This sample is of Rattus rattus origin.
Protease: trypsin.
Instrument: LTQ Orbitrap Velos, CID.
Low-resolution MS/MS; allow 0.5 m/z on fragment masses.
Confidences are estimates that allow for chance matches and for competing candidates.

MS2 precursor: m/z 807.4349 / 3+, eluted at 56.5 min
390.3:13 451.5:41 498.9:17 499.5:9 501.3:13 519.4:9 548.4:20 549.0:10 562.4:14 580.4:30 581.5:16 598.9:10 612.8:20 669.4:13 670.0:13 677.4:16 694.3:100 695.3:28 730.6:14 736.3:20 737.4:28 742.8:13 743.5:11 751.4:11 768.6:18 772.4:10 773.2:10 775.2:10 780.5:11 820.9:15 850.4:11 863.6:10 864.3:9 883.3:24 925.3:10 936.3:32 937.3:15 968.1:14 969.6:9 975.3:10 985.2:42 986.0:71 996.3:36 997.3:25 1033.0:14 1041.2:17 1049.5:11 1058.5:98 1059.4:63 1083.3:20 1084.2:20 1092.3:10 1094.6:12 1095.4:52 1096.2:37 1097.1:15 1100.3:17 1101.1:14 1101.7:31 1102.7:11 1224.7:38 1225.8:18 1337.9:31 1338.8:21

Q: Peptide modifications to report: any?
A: Affirmative: an iTRAQ 8-plex tag on the N-terminus, oxidation on M10 and an iTRAQ 8-plex tag on K15.

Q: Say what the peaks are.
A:
y1: 451.5
b7 2+: 548.4
y2: 580.4
y7 2+: 598.9
b8 2+: 612.8
b9 2+: 669.4
y3: 694.3
y3 M+1: 695.3
b4: 736.3
b10 2+: 742.8
b5: 883.3
y5: 936.3
y5 M+1: 937.3
b14 2+: 985.2
b6: 996.3
b6 M+1: 997.3
y6: 1083.3
b7: 1095.4
b7 M+1: 1096.2
b8: 1224.7
b8 M+1: 1225.8

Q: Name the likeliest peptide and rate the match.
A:
  [iTRAQ8plex]-TDSQFLVEIM[Oxidation]EINEK[iTRAQ8plex]	confident, 99%

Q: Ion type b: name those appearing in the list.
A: b4, b5, b6, b7, b8, b9, b10 and b14.

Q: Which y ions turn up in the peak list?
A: y1, y2, y3, y5, y6 and y7.

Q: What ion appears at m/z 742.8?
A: The signal at m/z 742.8 corresponds to b10 2+, namely the first 10 residues (TDSQFLVEIM), charge 2+.